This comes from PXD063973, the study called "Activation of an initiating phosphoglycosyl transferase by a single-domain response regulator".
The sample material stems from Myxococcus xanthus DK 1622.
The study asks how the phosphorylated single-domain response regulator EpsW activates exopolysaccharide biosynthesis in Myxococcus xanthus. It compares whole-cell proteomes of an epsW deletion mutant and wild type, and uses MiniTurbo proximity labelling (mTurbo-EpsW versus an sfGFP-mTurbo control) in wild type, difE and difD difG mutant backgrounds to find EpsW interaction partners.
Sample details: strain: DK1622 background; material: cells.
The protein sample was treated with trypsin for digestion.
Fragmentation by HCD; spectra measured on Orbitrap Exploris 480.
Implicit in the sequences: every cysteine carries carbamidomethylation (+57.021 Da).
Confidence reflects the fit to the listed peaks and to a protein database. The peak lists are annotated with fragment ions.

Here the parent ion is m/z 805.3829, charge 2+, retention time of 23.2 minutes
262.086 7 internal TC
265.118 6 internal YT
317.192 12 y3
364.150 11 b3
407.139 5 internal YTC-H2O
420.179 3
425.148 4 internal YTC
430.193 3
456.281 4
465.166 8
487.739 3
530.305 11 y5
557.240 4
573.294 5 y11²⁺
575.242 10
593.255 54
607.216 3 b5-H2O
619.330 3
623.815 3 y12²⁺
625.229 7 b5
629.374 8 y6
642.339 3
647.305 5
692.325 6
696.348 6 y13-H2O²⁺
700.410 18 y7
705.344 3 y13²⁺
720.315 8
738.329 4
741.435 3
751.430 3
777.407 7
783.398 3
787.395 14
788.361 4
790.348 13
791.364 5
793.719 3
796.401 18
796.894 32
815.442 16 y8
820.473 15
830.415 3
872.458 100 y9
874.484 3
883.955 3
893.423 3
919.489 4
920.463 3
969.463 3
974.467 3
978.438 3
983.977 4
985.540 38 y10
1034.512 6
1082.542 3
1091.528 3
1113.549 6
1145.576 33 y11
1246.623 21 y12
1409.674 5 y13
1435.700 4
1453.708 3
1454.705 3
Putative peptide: AEYTCIGDAVNVAAR (confidence 0.99)
Modifications: only the fixed ones
Theoretical neutral mass: 1608.7566 Da
Intensity explained: 52%
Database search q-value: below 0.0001
Taxon: Myxococcus xanthus